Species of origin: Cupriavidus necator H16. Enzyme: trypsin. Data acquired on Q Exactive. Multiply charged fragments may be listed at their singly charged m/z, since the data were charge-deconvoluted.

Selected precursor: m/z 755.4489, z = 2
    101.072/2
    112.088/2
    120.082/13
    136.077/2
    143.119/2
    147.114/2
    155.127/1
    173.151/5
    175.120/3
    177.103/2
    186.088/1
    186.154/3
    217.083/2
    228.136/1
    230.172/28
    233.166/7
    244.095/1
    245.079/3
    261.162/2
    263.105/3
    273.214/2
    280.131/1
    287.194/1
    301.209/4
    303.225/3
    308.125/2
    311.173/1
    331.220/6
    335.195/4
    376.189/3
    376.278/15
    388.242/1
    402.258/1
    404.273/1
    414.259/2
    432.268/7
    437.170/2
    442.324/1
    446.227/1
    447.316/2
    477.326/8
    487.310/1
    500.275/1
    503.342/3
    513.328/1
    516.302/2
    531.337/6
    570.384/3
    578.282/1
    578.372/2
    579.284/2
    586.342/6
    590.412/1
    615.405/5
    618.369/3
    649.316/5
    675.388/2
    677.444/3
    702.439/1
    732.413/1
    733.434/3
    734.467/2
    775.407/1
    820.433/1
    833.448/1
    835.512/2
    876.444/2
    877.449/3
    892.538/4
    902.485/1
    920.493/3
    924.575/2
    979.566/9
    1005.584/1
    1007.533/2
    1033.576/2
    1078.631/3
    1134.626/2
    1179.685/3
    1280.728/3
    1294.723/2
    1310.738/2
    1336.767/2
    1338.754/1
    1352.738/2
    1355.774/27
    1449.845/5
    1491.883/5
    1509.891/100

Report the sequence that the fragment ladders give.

In neutral form, the 2+ precursor at m/z 755.4489 has a mass of 1508.883 Da.

From the C-terminus, the y series, with water plus one proton (19.018) as its origin:
y1 376.278: +357.260 = K(+229.16)
y2 477.326: +101.048 = T
y3 590.412: +113.086 = L/I
y4 677.444: +87.032 = S
y6 835.512: +158.068 = possibly A + S, or G + T (order not shown)
y7 892.538: +57.026 = G
y8 979.566: +87.028 = S
y9 1078.631: +99.065 = V
y10 1179.685: +101.054 = T
What is left from the last y ion to MH+: 330.21 = T with the terminal +229.16

b ions read from the N-terminal end; the starting point is a proton (1.007):
b1 331.220: +330.213 = T with the terminal +229.16
b2 432.268: +101.048 = T
b3 531.337: +99.069 = V
b4 618.369: +87.032 = S
b5 675.388: +57.019 = G
b6 732.413: +57.025 = G
b8 920.493: +188.080 = possibly G + M, or S + T (order not shown)
b9 1033.576: +113.083 = L/I
b10 1134.626: +101.050 = T
Step from the final b ion to the whole peptide (MH+ - H2O): 357.25 = K(+229.16)

Across the two ladders, b 732.413 to the complement of y 677.444: 101.04 = T

The peptide in the match is [TMT6plex]-TTVSGGTSITK[TMT6plex], at 1508.882 Da by calculation. The ladders do not distinguish L from I.

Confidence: very high, 99%
Fragment matches: 230.172 = whole tag, 303.225 = a1, 331.220 = b1, 376.278 = y1, 404.273 = a2, 414.259 = b2-H2O, 432.268 = b2, 477.326 = y2, 503.342 = a3, 513.328 = b3-H2O, 531.337 = b3, 590.412 = y3, 618.369 = b4, 675.388 = b5, 677.444 = y4, 732.413 = b6, 835.512 = y6, 892.538 = y7, 902.485 = b8-H2O, 920.493 = b8, 979.566 = y8, 1005.584 = a9, 1033.576 = b9, 1078.631 = y9, 1134.626 = b10, 1179.685 = y10, 1509.891 = precursor